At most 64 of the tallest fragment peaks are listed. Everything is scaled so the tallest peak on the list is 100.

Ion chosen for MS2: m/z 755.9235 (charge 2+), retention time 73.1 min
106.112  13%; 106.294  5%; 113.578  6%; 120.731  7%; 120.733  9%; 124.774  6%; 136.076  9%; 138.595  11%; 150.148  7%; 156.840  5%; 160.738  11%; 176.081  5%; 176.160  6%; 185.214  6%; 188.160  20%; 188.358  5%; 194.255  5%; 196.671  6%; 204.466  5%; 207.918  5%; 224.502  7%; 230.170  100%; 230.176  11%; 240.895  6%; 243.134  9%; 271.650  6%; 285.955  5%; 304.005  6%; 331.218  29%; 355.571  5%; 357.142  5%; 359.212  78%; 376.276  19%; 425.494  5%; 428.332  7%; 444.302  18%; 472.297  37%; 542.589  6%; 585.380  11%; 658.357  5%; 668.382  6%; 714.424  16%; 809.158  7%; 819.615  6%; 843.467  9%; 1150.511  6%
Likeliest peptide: [TMT6plex]-EIIEEYEK[TMT6plex] (98%)
Monoisotopic mass: 1509.8332 Da
Precursor error: -0.5 ppm
Bond coverage: 6 of 7
From protein: Pre-mRNA-splicing factor Slu7 (Slu7, Q9VAQ7)
Residues: 178-185
Organism: Drosophila melanogaster
Measured neutral mass: 1509.832 Da
Residues whose order the peaks leave open: Y6-E7
Peak labels: 136.076 [imm. Y], 230.170 [whole tag], 243.134 [IE internal], 331.218 [a1], 359.212 [b1], 376.276 [y1], 444.302 [a2], 472.297 [b2], 585.380 [b3], 668.382 [y3], 714.424 [b4], 843.467 [b5]

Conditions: Species sampled: Drosophila melanogaster. The sample: material: whole embryos; time: 3-5 h after egg laying (post-MZT); extract: iPOND streptavidin pull-down of EdU-labelled nascent chromatin; multiplexed conditions: EdU pulse and thymidine chase replicates. Protease: trypsin. The fragmentation method was HCD.